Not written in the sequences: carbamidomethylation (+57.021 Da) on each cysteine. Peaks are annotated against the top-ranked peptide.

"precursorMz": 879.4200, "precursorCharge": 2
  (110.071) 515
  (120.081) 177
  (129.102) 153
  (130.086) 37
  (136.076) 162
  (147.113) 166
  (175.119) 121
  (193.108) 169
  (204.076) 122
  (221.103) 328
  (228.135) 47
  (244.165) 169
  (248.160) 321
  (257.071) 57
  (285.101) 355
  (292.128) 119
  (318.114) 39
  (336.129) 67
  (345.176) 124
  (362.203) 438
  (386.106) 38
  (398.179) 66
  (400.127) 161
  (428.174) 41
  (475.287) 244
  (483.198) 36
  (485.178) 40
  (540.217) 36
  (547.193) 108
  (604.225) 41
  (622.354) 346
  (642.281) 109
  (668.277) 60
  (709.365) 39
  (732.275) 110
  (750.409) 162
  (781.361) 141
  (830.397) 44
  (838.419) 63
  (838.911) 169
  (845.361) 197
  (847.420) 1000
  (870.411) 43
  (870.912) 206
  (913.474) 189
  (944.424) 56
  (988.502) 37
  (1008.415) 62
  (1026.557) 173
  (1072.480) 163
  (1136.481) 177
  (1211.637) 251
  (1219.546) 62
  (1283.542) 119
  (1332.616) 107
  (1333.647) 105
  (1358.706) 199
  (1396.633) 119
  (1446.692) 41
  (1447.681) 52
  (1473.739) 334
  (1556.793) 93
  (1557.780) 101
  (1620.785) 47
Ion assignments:
147.11: y1 +K
248.16: y2 +T
362.20: y3 +N
475.29: y4 +L
622.35: y5 +F
750.41: y6 +Q
913.47: y7 +Y
1026.56: y8 +L
1211.64: y10 +GQ
1358.71: y11 +F
1473.74: y12 +D
1620.79: y13 +M[Oxidation]
285.10: b2 +HM[Oxidation]
400.13: b3 +D
547.19: b4 +F
732.28: b6 +GQ
845.36: b7 +L
1008.42: b8 +Y
1136.48: b9 +Q
1283.54: b10 +F
642.28: b10++
1396.63: b11 +L
129.10: y1-H2O
130.09: y1-NH3
345.18: y3-NH3
221.10: b2-CH4SO
336.13: b3-CH4SO
483.20: b4-CH4SO
540.22: b5-CH4SO
668.28: b6-CH4SO
781.36: b7-CH4SO
944.42: b8-CH4SO
1072.48: b9-CH4SO
1219.55: b10-CH4SO
847.42: p-CH4SO++
870.41: p-H2O++
870.91: p-NH3++
228.14: int(LN)
292.13: int(YQ)
110.07: imm(H)
120.08: imm(F)
136.08: imm(Y)
Rank 1: HM[Oxidation]DFGQLYQFLNTK
Conf.: 0.99
Elemental formula: C80H116N20O23S; Monoisotopic mass: 1756.8243 Da; Error: +0.7 ppm; From protein: RWD domain-containing protein 2B (RWDD2B, P57060); Location: 291-304; Organism: Homo sapiens; Residues whose order the peaks leave open: G5-Q6

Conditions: The biological material was derived from Homo sapiens. Method used for fragmentation: HCD.